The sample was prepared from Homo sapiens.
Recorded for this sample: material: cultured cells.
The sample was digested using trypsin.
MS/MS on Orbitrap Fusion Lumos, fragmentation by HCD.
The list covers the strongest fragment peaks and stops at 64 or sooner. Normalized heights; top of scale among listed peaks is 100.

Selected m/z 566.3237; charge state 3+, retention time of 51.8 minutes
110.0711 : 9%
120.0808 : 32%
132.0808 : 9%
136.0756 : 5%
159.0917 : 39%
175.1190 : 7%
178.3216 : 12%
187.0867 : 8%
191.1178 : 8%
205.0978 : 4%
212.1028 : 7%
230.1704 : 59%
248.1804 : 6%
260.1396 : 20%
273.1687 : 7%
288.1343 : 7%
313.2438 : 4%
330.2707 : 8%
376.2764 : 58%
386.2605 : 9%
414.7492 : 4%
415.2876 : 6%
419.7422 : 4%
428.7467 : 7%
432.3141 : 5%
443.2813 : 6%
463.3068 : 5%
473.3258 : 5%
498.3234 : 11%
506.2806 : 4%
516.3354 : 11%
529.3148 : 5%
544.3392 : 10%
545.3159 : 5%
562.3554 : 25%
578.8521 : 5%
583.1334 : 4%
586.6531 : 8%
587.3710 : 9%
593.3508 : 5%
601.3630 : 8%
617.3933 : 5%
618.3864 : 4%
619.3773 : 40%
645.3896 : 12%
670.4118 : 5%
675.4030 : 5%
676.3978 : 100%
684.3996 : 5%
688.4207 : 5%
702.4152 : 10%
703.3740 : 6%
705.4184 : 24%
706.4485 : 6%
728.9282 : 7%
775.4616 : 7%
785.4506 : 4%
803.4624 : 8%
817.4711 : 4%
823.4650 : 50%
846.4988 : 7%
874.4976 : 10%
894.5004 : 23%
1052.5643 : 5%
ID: TWK[+229.1629]GTAFGGWK[+229.1629]
Estimated probability: 99%
Other possibilities: none close
Precursor mass error: -0.6 ppm
Matched intensity: 75%
Bond coverage: 9 of 10
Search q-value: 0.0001
Source protein: Alcohol dehydrogenase class-3 (ADH5, P11766)
Location: 313-323
Taxon: Homo sapiens
Order not shown by the fragments: T1-W2
Explained peaks:
mz,ion
676.3978,y4
230.1704,tag ion
376.2764,y1
823.4650,y5
619.3773,y3
159.0917,Imm-W
120.0808,Imm-F
562.3554,y2
705.4184,y9++
894.5004,y6
260.1396,a2
645.3896,b3
516.3354,internal-K[+229.1629]GT
498.3234,internal-K[+229.1629]GT-H2O
874.4976,b6
702.4152,b4
587.3710,internal-K[+229.1629]GTA
803.4624,b5
601.3630,y3-H2O
428.7467,b6-H2O++
288.1343,b2
846.4988,a6
273.1687,y2-NH3++
775.4616,a5
415.2876,internal-K[+229.1629]G
1052.5643,y8
684.3996,b4-H2O
617.3933,a3
785.4506,b5-H2O
205.0978,internal-FG